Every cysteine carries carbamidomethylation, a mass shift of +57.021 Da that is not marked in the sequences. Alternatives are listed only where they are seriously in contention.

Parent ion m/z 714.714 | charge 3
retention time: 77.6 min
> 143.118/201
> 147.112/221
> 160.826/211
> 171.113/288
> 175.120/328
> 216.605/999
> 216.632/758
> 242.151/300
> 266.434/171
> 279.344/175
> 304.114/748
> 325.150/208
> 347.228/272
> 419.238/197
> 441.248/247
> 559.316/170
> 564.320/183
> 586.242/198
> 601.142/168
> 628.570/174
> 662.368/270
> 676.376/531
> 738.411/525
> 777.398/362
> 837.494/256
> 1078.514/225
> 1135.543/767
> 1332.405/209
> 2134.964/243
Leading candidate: QNVVPTVVAVGSDVDTDVLSK
Confidence: 0.90
Next best: -
Mods: none
Formula: C92H156N24O34
Monoisotopic mass: 2141.1216 Da
Backbone bonds with an ion: 9 of 20
Protein: Collagen alpha-2(VI) chain (COL6A2, A0AAA9TXG2)
Position in protein: 975-995
Species: Bos taurus
Residues whose order the peaks leave open: Q1-V4, P5-V7, A9-V10, S12-V14, T16-V18, L19-S20
Labelled peaks: 147.112: y1, 325.150: b3-17, 347.228: y3, 441.248: b4, 662.368: y6, 738.411: b7, 777.398: y7, 837.494: b8, 1078.514: y10, 1135.543: y11

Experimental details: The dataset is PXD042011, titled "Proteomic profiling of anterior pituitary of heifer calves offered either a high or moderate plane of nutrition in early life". In terms of species, the sample is from Bos taurus. Frozen pituitary tissue was bead-homogenised and the protein extracted, then digested with the PreOmics iST kit. Label-free LC-MS/MS used an M-Class UPLC coupled to a Q Exactive HF-X in random order. Proteins were quantified with MaxQuant. Conditions of this sample: material: anterior pituitary; time: 21 weeks of age. Digest: trypsin. Fragment ions were generated by HCD.